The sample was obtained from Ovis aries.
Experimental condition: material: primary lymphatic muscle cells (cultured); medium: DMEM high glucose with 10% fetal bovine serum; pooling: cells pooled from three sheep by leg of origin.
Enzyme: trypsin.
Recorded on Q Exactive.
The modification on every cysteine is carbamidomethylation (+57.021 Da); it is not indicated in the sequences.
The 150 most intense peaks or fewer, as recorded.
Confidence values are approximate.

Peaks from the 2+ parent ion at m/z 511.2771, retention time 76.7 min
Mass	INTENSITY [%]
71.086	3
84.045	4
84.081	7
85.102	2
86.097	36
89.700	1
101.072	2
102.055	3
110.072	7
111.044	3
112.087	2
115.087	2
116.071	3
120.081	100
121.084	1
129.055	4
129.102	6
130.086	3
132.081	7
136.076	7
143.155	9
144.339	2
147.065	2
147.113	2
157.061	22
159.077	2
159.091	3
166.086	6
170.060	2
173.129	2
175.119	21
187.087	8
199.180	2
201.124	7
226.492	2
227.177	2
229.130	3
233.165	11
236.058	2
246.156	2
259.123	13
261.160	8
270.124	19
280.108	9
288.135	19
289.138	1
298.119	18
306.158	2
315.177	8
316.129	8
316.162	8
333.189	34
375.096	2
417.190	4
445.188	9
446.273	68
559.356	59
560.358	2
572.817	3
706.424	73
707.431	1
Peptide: EWFLLSAR (confidence 0.99)
Mods: none; Calculated monoisotopic mass: 1020.5393 Da; Mass error: +0.4 ppm; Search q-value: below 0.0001; Observed mass: 1020.540 Da; Order taken from the database: E1-W2
Explained peaks: imm. F at 120.08, y6 at 706.42, y4 at 446.27, y5 at 559.36, imm. L/I at 86.10, y3 at 333.19, y1 at 175.12, a2 at 288.14, b2-H2O at 298.12, internal FL-CO at 233.17, b3-H2O at 445.19, y3-NH3 at 316.16, internal FL at 261.16, b2 at 316.13, y3-H2O at 315.18, internal LS at 201.12, imm. E-H2O at 84.05, imm. W at 159.09, a1 at 102.06, y2-NH3 at 229.13, internal LL at 227.18, y2 at 246.16, internal SA at 159.08, internal LL-CO at 199.18, internal LS-CO at 173.13, imm. R-NH3 at 112.09, y5 iso1 at 560.36, imm. F iso1 at 121.08, a2 iso1 at 289.14, y6 iso1 at 707.43